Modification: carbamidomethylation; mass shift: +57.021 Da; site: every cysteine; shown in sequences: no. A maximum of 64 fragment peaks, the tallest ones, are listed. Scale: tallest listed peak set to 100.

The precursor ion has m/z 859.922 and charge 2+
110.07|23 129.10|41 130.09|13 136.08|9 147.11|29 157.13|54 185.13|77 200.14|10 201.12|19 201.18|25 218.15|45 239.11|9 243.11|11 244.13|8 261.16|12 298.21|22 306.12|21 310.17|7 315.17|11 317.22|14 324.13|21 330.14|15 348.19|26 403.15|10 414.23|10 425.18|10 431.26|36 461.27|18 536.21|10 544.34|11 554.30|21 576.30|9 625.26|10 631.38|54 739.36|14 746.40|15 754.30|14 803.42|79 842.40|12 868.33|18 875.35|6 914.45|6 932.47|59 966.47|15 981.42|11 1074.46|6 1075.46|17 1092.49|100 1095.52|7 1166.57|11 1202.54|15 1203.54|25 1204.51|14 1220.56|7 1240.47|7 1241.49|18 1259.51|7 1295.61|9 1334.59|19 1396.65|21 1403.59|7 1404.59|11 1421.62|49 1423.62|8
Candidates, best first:
1. ALISNQCEGDSLNVAK | very high, 99%
Calculated monoisotopic mass: 1717.8305 Da | Explained intensity: 66% | Bonds covered: 14 of 15 | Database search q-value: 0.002 | Taxon: Apis mellifera | Measured neutral mass: 1717.829 Da | Cleavage: one end was not made by the enzyme
Ions assigned: 129.10 -> y1-H2O, 130.09 -> y1-NH3, 147.11 -> y1, 157.13 -> a2, 185.13 -> b2, 200.14 -> y2-H2O, 201.12 -> y2-NH3, 218.15 -> y2, 243.11 -> int NQ, 298.21 -> b3, 315.17 -> int ISN, 317.22 -> y3, 330.14 -> int SNQ, 414.23 -> y4-NH3, 431.26 -> y4, 544.34 -> y5, 631.38 -> y6, 746.40 -> y7, 803.42 -> y8, 914.45 -> y9-H2O, 932.47 -> y9, 1075.46 -> y10-NH3, 1092.49 -> y10, 1202.54 -> y11-H2O, 1203.54 -> y11-NH3, 1220.56 -> y11, 1334.59 -> y12, 1404.59 -> y13-NH3, 1421.62 -> y13

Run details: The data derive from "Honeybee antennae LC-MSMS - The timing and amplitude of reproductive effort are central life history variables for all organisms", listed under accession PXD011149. Sampled organism(s): Apis mellifera. Digestion enzyme: trypsin. Instrument = Q Exactive.